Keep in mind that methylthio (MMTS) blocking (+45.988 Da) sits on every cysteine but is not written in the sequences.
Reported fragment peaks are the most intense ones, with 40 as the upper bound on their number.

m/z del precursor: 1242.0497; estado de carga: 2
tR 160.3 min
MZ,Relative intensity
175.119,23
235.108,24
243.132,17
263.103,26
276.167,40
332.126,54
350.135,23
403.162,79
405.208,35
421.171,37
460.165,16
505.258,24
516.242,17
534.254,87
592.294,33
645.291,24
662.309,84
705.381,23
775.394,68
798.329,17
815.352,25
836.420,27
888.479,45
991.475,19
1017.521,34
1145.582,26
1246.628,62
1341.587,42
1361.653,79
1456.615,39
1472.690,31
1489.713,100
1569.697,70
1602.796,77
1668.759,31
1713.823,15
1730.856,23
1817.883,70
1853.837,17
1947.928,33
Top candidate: AEGSDVANAVLDGADCIMLSGETAK - fairly confident, 90%
Formula: C100H167N27O40S3; Mass error: -7.1 ppm; Explained intensity: 22%; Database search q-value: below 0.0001; Observed mass: 2482.085 Da
Assigned peaks: b5 460.17, y5 505.26, y6 592.29, y7 705.38, b9-NH3 798.33, b9 815.35, y8 836.42, y13 1341.59, y14 1456.62, y15 1569.70, y16 1668.76, y18 1853.84
Likely co-fragmented peptide: DFSALESQLQDTQELLQEETR [z=2] - y1 175.12, b2 263.10, y2 276.17, b3 350.14, y3 405.21, b4 421.17, b5 534.25, y5 662.31, y6 775.39, y7 888.48, b9 991.48, y8 1017.52, y9 1145.58, y10 1246.63, y11 1361.65, y12 1489.71, y13 1602.80, y14 1730.86, y15 1817.88

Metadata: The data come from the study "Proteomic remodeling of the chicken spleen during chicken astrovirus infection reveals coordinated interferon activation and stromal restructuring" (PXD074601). Species sampled: Gallus gallus. The digestion used trypsin. Source instrument: Q Exactive.